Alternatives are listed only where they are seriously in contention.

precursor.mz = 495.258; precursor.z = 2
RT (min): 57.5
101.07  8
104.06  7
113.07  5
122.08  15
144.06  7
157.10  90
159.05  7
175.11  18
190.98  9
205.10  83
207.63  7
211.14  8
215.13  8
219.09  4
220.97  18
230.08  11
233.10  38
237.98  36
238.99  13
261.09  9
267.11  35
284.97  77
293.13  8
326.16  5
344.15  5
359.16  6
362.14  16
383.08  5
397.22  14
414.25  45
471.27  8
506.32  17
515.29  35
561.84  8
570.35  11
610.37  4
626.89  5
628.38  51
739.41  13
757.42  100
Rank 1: TMELTPAAR
P(correct): 98%
Runners-up: none
Modified residues: none
Chemical formula: C41H72N12O14S
Backbone bonds with an ion: 4 of 8
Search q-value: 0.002
Protein match: SWI/SNF complex component SNF12 homolog (At5g14170, Q9FMT4)
Organism: Arabidopsis thaliana
Stretches of unproven order: T1-M2, P6-R9
Explained peaks: y7 = 757.42, a2 = 205.10, y6 = 628.38, y4 = 414.25, b2 = 233.10, y5 = 515.29, b3 = 362.14, y4-NH3 = 397.22, y7-H2O = 739.41, int ME = 261.09, y4++ = 207.63, y6-H2O = 610.37

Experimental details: The specimen is from Arabidopsis thaliana. The sample: strain: Col-0; extract: GFP-Trap immunoprecipitate, on-bead tryptic digest. Proteins were cut into peptides with trypsin. Spectra from Orbitrap Exploris 480.